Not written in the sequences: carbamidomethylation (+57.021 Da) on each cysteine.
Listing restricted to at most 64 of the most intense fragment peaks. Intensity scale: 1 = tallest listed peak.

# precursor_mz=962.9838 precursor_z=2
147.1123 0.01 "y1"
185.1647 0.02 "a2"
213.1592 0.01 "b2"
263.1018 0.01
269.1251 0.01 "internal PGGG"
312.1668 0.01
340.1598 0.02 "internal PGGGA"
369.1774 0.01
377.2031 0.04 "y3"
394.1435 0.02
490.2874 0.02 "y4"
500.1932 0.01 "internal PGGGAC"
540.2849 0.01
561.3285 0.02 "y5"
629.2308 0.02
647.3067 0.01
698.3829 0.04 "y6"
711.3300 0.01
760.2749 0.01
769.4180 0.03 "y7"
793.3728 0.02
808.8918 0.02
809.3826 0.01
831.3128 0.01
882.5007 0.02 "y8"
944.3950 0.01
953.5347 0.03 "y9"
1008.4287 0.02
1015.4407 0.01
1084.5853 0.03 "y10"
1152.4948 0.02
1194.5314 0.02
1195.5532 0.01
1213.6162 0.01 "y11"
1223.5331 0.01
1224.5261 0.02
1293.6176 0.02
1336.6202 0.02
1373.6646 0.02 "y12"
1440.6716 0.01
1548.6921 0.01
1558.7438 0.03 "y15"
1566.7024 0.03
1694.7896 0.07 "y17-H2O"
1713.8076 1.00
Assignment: LVPGGGACEMALAHALTEK
Match confidence: 99%
Modifications: only the fixed ones
Elemental formula: C82H137N23O26S2
Calculated monoisotopic mass: 1923.9547 Da
Share of listed intensity explained: 24%
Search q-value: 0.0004
Order not shown by the fragments: L1-V2, P3-G4, G5-A7, T17-E18

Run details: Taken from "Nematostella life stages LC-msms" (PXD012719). Sampled organism(s): Nematostella vectensis. The digest was prepared with trypsin. Spectra from Q Exactive. Note that fragments of known charge are reported as if singly charged.